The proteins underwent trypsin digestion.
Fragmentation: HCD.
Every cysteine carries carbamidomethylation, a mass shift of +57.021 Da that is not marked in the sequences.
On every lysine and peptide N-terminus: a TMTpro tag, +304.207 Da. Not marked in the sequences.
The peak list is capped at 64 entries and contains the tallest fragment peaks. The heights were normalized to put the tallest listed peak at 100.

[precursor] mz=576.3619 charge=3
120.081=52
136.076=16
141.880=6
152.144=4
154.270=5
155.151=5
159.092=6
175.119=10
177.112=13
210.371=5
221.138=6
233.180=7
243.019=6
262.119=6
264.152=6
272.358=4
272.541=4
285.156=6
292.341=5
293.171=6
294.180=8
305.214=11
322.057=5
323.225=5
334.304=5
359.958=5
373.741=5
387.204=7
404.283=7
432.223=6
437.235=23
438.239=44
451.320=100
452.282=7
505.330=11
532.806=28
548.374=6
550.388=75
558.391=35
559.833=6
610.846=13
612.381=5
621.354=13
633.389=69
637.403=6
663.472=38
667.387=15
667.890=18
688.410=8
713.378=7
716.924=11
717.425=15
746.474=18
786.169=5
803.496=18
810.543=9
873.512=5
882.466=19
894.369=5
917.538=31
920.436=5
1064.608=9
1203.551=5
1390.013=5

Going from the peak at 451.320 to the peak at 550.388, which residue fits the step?
Delta = 99.068; match: valine (V) (residue mass 99.068).

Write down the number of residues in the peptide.
Number of residues: 10.

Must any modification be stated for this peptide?
Negative.

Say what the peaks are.
451.320	y1
550.388	y2
663.472	y3
810.543	y4
505.330	b2
633.389	b3
746.474	b4
803.496	b5
917.538	b6
1064.608	b7
262.119	internal NF
285.156	internal IGN
432.223	internal IGNF
120.081	imm. F
305.214	whole tag

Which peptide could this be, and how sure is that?
SLQIGNFLVK
How sure: 99%

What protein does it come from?
Histidine--tRNA ligase, cytoplasmic (Hars1, Q61035), residues 201 to 210.

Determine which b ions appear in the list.
b2, b3, b4, b5, b6 and b7.